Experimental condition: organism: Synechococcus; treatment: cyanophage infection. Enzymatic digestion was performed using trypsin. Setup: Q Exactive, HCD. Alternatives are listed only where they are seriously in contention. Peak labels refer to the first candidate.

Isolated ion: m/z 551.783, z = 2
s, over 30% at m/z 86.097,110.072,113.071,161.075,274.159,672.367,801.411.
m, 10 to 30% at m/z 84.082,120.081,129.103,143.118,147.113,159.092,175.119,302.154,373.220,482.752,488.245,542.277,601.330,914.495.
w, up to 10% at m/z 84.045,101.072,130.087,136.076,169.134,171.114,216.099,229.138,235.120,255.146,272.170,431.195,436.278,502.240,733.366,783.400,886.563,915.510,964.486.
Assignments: 175.119 (y1); 272.170 (y2); 373.220 (y3); 488.245 (y4); 601.330 (y5); 672.367 (y6); 801.411 (y7); 914.495 (y8); 302.154 (b2); 431.195 (b3); 255.146 (y2-17); 783.400 (y7-18); 161.075 (a1); 274.159 (a2); 84.045 (imm(E-18)); 86.097 (imm(L/I))
Top candidate: (cam)-MLEAIDTPR - fair; else M(cam)LEAIDTPR - speculative
Localization is not certain.
Precursor neutral mass: 1101.551 Da